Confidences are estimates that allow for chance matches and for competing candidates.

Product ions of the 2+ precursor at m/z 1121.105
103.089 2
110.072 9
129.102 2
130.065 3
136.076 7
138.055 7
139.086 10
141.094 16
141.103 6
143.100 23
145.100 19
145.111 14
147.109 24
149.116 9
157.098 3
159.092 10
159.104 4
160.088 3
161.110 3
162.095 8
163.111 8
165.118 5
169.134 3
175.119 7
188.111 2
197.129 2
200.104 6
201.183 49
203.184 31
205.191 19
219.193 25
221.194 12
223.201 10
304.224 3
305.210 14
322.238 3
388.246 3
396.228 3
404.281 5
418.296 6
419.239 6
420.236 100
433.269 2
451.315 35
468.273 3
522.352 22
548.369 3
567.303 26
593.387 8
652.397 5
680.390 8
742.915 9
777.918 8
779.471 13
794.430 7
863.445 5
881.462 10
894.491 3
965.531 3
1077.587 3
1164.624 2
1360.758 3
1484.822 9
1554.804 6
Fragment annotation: y1 (451.315); y2 (522.352); y3 (593.387); y4 (779.471); y5 (894.491); y6 (965.531); y8 (1164.624); y10 (1360.758); b1 (420.236); b2 (567.303); b3 (680.390); b4 (794.430); b5 (881.462); b7 (1077.587); b5-H2O (863.445); a3 (652.397); imm W (159.092); intact tag (305.210)
First choice: (+304.21)-N(+0.98)FINSPVAQADWAAK(+304.21)
Confidence: 99%
Also possible: nothing close
Modified residues: an iTRAQ 8-plex tag on the N-terminus, deamidation on N1 and an iTRAQ 8-plex tag on K15 | Theoretical neutral mass: 2240.2051 Da | Explained intensity: 40% | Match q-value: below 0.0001 | Source protein: Myosin-11 (MYH11, P35749) | Position in protein: 19-33 | Protein's organism: Homo sapiens | Neutral mass: 2240.195 Da | Residues whose order the peaks leave open: P6-V7, A8-Q9

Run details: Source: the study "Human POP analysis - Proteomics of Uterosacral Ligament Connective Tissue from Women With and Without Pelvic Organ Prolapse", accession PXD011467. Organism of origin: Homo sapiens. Conditions of this sample: material: uterosacral ligament connective tissue. Protein cleavage by trypsin. Data acquired on Q Exactive.